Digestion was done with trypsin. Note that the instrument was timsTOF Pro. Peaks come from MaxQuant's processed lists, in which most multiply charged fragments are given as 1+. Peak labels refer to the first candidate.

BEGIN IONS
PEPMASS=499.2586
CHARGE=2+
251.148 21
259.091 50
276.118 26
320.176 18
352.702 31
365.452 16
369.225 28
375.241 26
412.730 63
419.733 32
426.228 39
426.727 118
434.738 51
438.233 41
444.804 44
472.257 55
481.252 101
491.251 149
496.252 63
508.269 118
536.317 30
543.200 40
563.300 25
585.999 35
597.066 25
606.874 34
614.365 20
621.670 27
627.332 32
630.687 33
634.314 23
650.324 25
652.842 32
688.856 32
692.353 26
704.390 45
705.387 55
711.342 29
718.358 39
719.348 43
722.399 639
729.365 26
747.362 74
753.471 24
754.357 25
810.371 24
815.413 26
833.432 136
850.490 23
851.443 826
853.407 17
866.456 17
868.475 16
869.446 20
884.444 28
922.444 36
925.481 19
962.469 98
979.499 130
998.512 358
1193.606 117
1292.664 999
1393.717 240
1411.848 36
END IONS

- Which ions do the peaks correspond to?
  276.118 (y2); 747.362 (y5); 884.444 (y6); 251.148 (b2); 508.269 (b4); 722.399 (b5); 851.443 (b6); 426.228 (b6 2+); 259.091 (y2-NH3); 729.365 (y5-H2O); 704.390 (b5-H2O); 352.702 (b5-H2O 2+); 833.432 (b6-H2O); 472.257 (int. WAK[+86.0368])

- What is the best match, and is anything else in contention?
  1. IHWAK[+86.0368]EQ 90%

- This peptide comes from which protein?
  Trifunctional purine biosynthetic protein adenosine-3 (Gart, Q64737), residues 1004 to 1010.